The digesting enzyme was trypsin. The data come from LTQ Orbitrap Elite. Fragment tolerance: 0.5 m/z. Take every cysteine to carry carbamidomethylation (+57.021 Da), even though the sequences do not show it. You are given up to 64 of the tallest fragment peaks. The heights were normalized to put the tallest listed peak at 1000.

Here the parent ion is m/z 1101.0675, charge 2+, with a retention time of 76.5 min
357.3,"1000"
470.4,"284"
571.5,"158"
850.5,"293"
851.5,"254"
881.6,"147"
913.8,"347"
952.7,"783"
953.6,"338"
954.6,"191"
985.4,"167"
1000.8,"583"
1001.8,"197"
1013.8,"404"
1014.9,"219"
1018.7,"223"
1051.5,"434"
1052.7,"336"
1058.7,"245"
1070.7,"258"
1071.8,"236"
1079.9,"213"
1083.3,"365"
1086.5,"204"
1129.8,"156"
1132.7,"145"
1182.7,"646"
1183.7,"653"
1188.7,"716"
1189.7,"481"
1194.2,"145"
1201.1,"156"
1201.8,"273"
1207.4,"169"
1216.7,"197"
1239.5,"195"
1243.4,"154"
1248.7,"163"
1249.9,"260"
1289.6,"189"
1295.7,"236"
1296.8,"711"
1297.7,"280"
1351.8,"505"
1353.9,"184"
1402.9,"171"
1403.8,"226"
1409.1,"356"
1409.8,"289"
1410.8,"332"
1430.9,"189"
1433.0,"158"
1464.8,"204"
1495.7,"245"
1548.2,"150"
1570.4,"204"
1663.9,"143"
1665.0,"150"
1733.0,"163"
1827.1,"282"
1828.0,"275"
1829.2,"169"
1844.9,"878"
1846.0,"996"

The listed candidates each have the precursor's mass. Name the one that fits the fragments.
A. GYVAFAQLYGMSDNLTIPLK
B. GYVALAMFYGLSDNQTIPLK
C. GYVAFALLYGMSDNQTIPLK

A.

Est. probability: 0.99
Labelled peaks:
  357.3 y(3)
  470.4 y(4)
  571.5 y(5)
  913.8 y(8)
  1000.8 y(9)
  1188.7 y(11)
  1351.8 y(12)
  1464.8 y(13)
  1663.9 y(15)
  850.5 b(8)
  1013.8 b(9)
  1070.7 b(10)
  1201.8 b(11)
  1403.8 b(13)
  1844.9 b(17)
  1183.7 b(11)-H2O
  1001.8 y(9) iso1
  1014.9 b(9) iso1
  1189.7 y(11) iso1
  1665.0 y(15) iso1
  1846.0 b(17) iso1